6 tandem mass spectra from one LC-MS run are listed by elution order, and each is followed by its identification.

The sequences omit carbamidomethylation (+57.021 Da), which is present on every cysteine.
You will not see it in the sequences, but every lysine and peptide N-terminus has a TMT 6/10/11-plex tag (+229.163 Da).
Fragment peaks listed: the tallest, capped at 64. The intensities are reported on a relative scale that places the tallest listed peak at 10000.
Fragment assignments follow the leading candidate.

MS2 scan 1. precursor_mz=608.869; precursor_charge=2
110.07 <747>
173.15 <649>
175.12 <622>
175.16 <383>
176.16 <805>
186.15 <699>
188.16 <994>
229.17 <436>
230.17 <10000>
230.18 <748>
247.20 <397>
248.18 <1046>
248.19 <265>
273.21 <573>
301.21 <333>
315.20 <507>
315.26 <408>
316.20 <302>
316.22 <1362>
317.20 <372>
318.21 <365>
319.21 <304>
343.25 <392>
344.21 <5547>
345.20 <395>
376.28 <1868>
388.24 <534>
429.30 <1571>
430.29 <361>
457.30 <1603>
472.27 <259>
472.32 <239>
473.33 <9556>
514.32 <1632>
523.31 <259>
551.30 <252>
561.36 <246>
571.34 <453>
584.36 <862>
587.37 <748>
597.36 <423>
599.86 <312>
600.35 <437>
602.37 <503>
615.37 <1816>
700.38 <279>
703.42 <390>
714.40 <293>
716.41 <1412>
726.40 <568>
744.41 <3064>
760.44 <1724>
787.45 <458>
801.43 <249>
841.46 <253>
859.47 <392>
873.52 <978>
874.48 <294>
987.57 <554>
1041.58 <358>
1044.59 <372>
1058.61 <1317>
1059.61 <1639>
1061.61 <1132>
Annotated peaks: 230.17 intact tag, 316.22 a1, 344.21 b1, 376.28 y1, 429.30 a2, 457.30 b2, 473.33 y2, 514.32 b3, 584.36 y3-H2O, 587.37 a4, 597.36 b4-H2O, 599.86 precursor-H2O++, 600.35 precursor-NH3++, 602.37 y3, 615.37 b4, 703.42 y4, 716.41 a5, 726.40 b5-H2O, 744.41 b5, 760.44 y5, 841.46 b6, 873.52 y6
Peptide call: NLGTEPK (confident)
Chemical formula: C48[13C]8H95N11[15N]2O16
Share of listed intensity explained: 68%
Bonds covered: 6 of 6
Taxon: Homo sapiens

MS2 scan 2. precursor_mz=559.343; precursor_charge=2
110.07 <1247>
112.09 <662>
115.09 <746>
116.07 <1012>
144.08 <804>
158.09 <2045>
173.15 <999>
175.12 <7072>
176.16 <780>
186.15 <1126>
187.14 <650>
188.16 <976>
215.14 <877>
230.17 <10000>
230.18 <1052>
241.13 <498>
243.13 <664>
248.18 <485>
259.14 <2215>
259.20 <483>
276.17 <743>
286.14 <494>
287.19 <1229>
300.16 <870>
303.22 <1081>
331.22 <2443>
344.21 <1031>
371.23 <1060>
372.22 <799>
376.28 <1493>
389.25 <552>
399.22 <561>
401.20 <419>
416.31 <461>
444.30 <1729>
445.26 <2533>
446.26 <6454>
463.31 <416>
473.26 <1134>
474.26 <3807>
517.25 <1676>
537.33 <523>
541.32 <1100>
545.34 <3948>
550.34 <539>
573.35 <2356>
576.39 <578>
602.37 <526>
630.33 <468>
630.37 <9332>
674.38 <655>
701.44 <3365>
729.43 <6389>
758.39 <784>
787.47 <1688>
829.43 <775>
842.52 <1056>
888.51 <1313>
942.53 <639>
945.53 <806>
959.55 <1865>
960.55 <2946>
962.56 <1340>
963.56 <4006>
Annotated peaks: 112.09 immonium R-NH3, 158.09 y1-NH3, 175.12 y1, 187.14 int. IT-CO, 215.14 int. IT, 230.17 intact tag, 243.13 int. LE, 259.14 y2-NH3, 276.17 y2, 286.14 int. EGV, 300.16 int. LEG, 303.22 a1, 331.22 b1, 371.23 int. GVIT, 372.22 y3-NH3, 389.25 y3, 399.22 int. LEGV, 416.31 a2, 444.30 b2, 545.34 y5, 550.34 precursor-H2O++, 573.35 b3, 602.37 a4, 630.37 b4, 674.38 y6, 701.44 a5, 729.43 b5, 787.47 y7, 842.52 b6
Peptide call: TLEGVITR (confident)
Chemical formula: C46[13C]4H89N12[15N]O15
Share of listed intensity explained: 58%
Bonds covered: 7 of 7
Taxon: Homo sapiens
Likely interfering peptide: GDDLQAIKK (3+, m/z 559.02): 376.28 y1, 517.25 b3, 630.33 b4, 758.39 b5, 829.43 b6

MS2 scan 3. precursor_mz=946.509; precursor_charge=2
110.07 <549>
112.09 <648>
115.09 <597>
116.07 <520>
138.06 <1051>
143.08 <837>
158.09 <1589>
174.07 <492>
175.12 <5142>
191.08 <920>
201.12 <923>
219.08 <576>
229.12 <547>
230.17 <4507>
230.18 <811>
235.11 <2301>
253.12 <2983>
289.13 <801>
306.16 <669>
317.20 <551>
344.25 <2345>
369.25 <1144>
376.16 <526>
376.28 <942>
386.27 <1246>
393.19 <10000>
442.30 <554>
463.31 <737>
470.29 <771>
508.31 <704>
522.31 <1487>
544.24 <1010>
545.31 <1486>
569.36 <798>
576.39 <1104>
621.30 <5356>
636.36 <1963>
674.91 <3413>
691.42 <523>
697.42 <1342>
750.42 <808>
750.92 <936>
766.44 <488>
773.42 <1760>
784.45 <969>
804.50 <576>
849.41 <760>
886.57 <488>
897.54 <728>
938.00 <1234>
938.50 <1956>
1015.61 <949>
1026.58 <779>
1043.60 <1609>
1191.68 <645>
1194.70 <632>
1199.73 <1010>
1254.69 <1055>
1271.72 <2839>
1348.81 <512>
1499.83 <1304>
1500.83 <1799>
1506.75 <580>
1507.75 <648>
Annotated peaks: 112.09 immonium R-NH3, 158.09 y1-NH3, 175.12 y1, 191.08 int. SM-CO, 201.12 int. TV, 219.08 int. SM, 229.12 int. ID, 230.17 intact tag, 289.13 y2-NH3, 306.16 y2, 376.16 y3-NH3, 386.27 b1, 393.19 y3, 470.29 b2-NH3, 522.31 b7++, 569.36 b3-NH3, 621.30 y5, 636.36 b9++, 697.42 b4-NH3, 750.42 b11++, 750.92 b11++ iso1, 784.45 b5-NH3, 849.41 y7, 897.54 b6-NH3, 938.00 precursor-NH3++, 938.50 precursor-NH3++ iso1, 1015.61 a7, 1026.58 b7-NH3, 1043.60 b7, 1254.69 b9-NH3, 1271.72 b9, 1499.83 b11, 1500.83 b11 iso1, 1506.75 y13, 1507.75 y13 iso1
Peptide call: RTVQSLEIDLDSMR (fairly confident)
Chemical formula: C76[13C]4H139N22[15N]O27S
Share of listed intensity explained: 66%
Bonds covered: 6 of 13
Taxon: Homo sapiens

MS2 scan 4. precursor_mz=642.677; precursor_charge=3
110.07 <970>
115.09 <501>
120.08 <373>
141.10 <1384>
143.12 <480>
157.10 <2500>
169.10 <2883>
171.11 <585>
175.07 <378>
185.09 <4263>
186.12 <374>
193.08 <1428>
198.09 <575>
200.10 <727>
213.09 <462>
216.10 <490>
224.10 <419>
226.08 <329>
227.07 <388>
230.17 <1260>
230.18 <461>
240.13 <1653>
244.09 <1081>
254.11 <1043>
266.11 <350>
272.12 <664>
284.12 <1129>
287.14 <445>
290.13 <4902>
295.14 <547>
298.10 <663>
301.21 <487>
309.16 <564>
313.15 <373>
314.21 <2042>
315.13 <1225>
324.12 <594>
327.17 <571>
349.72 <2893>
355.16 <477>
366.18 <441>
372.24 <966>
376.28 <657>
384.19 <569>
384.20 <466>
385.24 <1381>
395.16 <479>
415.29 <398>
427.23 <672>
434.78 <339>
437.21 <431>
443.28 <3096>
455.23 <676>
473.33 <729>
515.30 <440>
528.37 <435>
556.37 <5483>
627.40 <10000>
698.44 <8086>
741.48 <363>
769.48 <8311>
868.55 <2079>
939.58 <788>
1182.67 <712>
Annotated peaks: 141.10 int. PA-CO, 143.12 int. AV-CO, 157.10 int. PS-CO, 169.10 int. PA, 171.11 int. AV, 175.07 y2-H2O, 185.09 int. PS, 193.08 y2, 198.09 int. ASG-H2O, 200.10 int. AQ, 213.09 int. DP, 216.10 int. ASG, 230.17 intact tag, 240.13 int. PAA, 244.09 int. QD, 272.12 y3-H2O, 284.12 int. DPA, 287.14 int. AASG, 290.13 y3, 301.21 b1, 313.15 int. SGAP, 315.13 int. AQD, 327.17 int. PAAS, 355.16 int. DPAA, 372.24 b2, 384.19 int. PAASG, 415.29 a3, 443.28 b3, 455.23 int. PAASGA, 528.37 a4, 556.37 b4, 627.40 b5, 698.44 b6, 741.48 a7, 769.48 b7, 868.55 b8, 939.58 b9, 1182.67 b11
Peptide call: AAALAAAVAQDPAASGAPSS (confident)
Chemical formula: C79[13C]4H137N22[15N]O29
Share of listed intensity explained: 80%
Bonds covered: 12 of 19
Taxon: Homo sapiens

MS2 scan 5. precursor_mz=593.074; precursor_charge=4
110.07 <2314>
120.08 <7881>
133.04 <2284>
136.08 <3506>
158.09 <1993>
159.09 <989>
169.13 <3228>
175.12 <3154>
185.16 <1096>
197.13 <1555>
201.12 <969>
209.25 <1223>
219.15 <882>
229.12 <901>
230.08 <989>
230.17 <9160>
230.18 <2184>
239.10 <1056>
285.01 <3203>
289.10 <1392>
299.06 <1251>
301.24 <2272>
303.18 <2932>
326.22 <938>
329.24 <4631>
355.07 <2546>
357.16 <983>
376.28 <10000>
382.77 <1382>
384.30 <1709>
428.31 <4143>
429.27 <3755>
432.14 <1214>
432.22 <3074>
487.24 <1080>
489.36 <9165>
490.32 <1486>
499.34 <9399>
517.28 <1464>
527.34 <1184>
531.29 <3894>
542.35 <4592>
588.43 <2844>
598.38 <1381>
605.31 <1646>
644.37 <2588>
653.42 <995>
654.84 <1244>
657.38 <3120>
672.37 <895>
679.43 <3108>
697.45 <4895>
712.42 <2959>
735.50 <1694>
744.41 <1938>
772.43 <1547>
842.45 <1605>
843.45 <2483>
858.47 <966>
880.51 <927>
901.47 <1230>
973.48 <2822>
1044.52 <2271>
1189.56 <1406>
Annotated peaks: 133.04 immonium C(cam), 158.09 y1-NH3, 175.12 y1, 230.17 intact tag, 301.24 a1, 303.18 y3, 329.24 b1, 357.16 int. PVC, 428.31 b2, 432.22 y4, 499.34 b3, 531.29 y5, 644.37 y6, 679.43 b5-H2O, 697.45 b5, 772.43 y7, 901.47 y8, 1189.56 y10
Peptide call: VVAPTISSPVCQEQLVEAGR (confident)
Chemical formula: C99[13C]4H174N27[15N]O33S
Share of listed intensity explained: 37%
Bonds covered: 12 of 19
Taxon: Homo sapiens

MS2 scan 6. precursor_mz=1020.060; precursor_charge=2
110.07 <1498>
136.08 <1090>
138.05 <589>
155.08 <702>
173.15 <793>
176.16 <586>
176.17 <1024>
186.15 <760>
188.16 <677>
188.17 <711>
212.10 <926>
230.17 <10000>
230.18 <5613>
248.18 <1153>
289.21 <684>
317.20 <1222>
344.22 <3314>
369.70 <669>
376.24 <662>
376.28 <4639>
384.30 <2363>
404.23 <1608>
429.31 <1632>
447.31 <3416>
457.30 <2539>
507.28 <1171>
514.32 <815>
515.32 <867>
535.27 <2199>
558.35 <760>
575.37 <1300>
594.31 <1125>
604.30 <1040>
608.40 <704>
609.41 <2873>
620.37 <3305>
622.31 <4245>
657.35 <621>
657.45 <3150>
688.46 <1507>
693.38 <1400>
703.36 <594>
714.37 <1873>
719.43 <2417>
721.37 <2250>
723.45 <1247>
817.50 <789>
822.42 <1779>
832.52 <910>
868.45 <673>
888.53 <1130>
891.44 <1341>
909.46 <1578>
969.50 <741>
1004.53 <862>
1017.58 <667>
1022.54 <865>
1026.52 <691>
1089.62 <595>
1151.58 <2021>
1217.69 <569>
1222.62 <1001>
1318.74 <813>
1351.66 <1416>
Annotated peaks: 230.17 intact tag, 289.21 a1, 317.20 b1, 376.24 a2, 376.28 y1, 404.23 b2, 447.31 y2, 507.28 a3, 535.27 b3, 558.35 y3-NH3, 575.37 y3, 594.31 a4, 604.30 b4-H2O, 622.31 b4, 688.46 y4, 693.38 a5, 703.36 b5-H2O, 721.37 b5, 817.50 y5, 822.42 b6, 888.53 y6, 891.44 b7-H2O, 909.46 b7, 1004.53 b8-H2O, 1017.58 y7, 1022.54 b8, 1151.58 b9, 1217.69 y9, 1222.62 b10, 1318.74 y10, 1351.66 b11
Peptide call: SSMSVTSLEAELQAK (confident)
Chemical formula: C81[13C]8H153N19[15N]2O30S
Share of listed intensity explained: 53%
Bonds covered: 14 of 14
Taxon: Homo sapiens

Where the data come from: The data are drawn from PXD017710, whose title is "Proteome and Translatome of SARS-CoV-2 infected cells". The sample comes from Homo sapiens. The proteins had been digested by trypsin. Tandem mass spectra were obtained on Q Exactive HF by means of HCD fragmentation.